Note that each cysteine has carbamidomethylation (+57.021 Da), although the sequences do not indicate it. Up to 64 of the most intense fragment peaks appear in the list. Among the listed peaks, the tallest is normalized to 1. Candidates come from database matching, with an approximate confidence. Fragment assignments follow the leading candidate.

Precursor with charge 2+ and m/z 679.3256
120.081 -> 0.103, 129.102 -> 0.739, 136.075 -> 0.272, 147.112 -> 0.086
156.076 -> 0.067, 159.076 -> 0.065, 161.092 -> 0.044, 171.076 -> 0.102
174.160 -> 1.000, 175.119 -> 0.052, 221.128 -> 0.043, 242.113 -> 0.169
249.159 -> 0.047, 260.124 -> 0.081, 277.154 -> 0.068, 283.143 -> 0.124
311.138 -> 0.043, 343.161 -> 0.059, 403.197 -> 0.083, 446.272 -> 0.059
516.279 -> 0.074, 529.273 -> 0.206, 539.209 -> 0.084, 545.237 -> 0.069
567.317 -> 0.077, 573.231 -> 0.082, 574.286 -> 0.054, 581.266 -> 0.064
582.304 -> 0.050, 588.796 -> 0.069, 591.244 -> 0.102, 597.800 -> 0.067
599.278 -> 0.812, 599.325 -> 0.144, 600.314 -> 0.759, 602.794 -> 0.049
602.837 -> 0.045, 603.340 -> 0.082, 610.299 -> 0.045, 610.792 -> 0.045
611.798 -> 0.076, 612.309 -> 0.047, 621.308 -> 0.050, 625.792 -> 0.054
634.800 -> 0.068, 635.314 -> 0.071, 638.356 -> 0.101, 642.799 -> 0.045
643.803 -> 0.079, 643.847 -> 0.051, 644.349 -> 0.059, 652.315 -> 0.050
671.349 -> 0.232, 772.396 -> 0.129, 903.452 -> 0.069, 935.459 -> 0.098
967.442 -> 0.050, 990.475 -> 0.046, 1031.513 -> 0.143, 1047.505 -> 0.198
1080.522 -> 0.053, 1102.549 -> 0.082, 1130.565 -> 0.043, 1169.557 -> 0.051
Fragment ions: F immonium 120.081, Y immonium 136.075, y1+ 156.076, a2+ 161.092, b2-H2O+ 171.076, b3-H2O+ 242.113, b3+ 260.124, y6+ 671.349, y7+ 772.396, y8+ 935.459, y10+ 1169.557
Assignment: STAYYTPSFAIH, 90%
Modifications: none
Precursor error: +1.2 ppm
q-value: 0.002
Order not fixed by the main ion series: S1-T2, P7-I11

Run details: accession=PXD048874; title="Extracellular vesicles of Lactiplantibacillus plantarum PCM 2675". Recorded for this sample: organism: Lactiplantibacillus plantarum; strain: PCM 2675; material: extracellular vesicles; medium: MRS agar. The sample was digested using trypsin. The mass spectrometer was Q Exactive HF.